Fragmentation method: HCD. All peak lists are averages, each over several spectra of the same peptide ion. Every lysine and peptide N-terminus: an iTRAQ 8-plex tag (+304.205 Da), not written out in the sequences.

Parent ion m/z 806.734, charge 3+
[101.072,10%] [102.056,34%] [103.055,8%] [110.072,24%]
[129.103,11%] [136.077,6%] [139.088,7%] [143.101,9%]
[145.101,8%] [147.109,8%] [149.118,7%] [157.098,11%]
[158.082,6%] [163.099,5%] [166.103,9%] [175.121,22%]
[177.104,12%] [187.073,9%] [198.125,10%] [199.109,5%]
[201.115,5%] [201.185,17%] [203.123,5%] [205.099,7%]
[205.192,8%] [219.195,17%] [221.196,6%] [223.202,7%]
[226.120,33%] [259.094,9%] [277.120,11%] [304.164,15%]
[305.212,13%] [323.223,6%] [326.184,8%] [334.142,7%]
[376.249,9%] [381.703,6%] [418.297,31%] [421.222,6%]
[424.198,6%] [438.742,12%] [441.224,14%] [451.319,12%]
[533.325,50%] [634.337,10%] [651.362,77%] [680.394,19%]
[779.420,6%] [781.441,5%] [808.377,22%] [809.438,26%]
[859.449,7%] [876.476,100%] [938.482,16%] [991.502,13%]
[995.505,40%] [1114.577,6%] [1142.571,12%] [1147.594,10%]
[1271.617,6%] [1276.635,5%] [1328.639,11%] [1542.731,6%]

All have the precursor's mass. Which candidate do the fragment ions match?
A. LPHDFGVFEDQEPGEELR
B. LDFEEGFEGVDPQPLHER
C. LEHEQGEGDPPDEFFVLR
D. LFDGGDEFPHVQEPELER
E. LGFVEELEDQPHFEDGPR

B, that is, LDFEEGFEGVDPQPLHER. The counts of b and y ions that match are 2 for A, 21 for B, 2 for C, 4 for D and 2 for E.

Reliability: firm, 99%
Explained peaks: 101.072 imm(Q), 102.056 imm(E), 110.072 imm(H), 129.103 int. GV-CO, 157.098 int. GV, 175.121 y1, 177.104 int. GF-CO, 187.073 int. EG, 198.125 int. PQ-CO, 205.099 int. GF, 226.120 int. PQ, 259.094 int. EE, 277.120 int. FE, 304.164 y2, 305.212 tag ion, 326.184 y5^2, 334.142 int. EGF, 381.703 y6-NH3^2, 418.297 b1, 424.198 y3-NH3, 438.742 y7^2, 441.224 y3, 533.325 b2, 634.337 y5-NH3, 651.362 y5, 680.394 b3, 779.420 y6, 781.441 a4, 809.438 b4, 859.449 y7-NH3, 876.476 y7, 938.482 b5, 991.502 y8, 995.505 b6, 1114.577 a7, 1142.571 b7, 1147.594 y10, 1271.617 b8, 1276.635 y11, 1328.639 b9, 1542.731 b11